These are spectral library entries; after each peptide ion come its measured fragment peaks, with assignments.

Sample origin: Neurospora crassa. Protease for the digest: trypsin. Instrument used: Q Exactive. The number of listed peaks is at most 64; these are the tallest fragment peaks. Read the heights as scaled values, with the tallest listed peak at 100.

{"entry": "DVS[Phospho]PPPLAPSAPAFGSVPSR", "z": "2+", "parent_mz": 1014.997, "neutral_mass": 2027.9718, "ms2": [[120.081,24,"imm. F"],[126.055,24],[129.103,14],[136.076,6],[138.055,26],[139.087,28],[141.102,7],[144.066,7],[147.113,6],[166.086,7],[167.082,69],[168.066,7],[169.097,9],[171.113,5],[175.119,16,"y1"],[183.149,8],[186.076,7],[195.077,10],[195.113,10],[204.087,11],[211.144,9],[236.139,9],[264.135,100],[272.172,10],[282.181,9,"internal PLA"],[284.124,5,"b3-H3PO4"],[294.145,10],[303.178,18],[308.197,9,"internal PPL"],[315.204,7],[353.182,7,"internal PSAP"],[359.204,26,"y3"],[377.257,6],[379.235,22,"internal PPLA"],[381.177,13,"b4-H3PO4"],[405.251,11,"internal PPPL"],[448.299,6],[472.216,8],[474.274,6],[476.289,18,"internal PPPLA"],[478.229,7,"b5-H3PO4"],[494.259,7],[545.309,12,"y5"],[571.286,11,"internal PSAPAF"],[602.328,7,"y6"],[660.361,5],[688.367,11,"b7-H3PO4"],[731.410,5],[732.346,9],[759.406,20,"b8-H3PO4"],[775.922,31,"y16(2+)"],[824.450,11,"y17(2+)"],[900.445,9],[902.409,6],[917.486,24,"y9"],[945.474,10],[958.487,5],[967.490,11],[988.521,6,"y10"],[1172.608,89,"y12"],[1243.647,20,"y13"],[1426.571,7],[1453.783,30,"y15"],[1550.839,14,"y16"]]}
Est. probability: 99%